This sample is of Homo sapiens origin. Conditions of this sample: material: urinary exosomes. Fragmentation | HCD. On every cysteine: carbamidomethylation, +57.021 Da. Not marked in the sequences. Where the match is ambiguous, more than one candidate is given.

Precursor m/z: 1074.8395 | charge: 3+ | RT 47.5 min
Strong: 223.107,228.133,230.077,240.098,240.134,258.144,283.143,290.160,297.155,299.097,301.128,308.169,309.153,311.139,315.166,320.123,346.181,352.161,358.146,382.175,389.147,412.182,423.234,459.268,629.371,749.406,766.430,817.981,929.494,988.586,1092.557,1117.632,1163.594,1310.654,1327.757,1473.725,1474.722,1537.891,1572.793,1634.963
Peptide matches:
1. AVGN[Deamidated]GLSSYEQNDNSLVYFAYYHGLLGNR [55%]
2. AVGNGLSSYEQNDN[Deamidated]SLVYFAYYHGLLGNR [10%]
3. AVGNGLSSYEQN[Deamidated]DNSLVYFAYYHGLLGNR [10%]
4. AVGNGLSSYEQ[Deamidated]NDNSLVYFAYYHGLLGNR [5%]
Positional isomers that this scan does not fully resolve.
Species: Homo sapiens | Neutral mass: 3221.497 Da
Assignments (first sequence):
346.18 y3 +GNR
459.27 y4 +L
629.37 y6 +GL
766.43 y7 +H
929.49 y8 +Y
1092.56 y9 +Y
1163.59 y10 +A
1310.65 y11 +F
1473.73 y12 +Y
1572.79 y13 +V
228.13 b3 +AVG
749.41 y7-NH3
382.18 b5-H2O
230.08 int ND
240.13 int GLS-H2O
258.14 int GLS
283.14 int YF-CO
297.16 int NSL-H2O
301.13 int YH
308.17 int HGL
311.14 int YF
315.17 int NSL
1474.72 y12 13C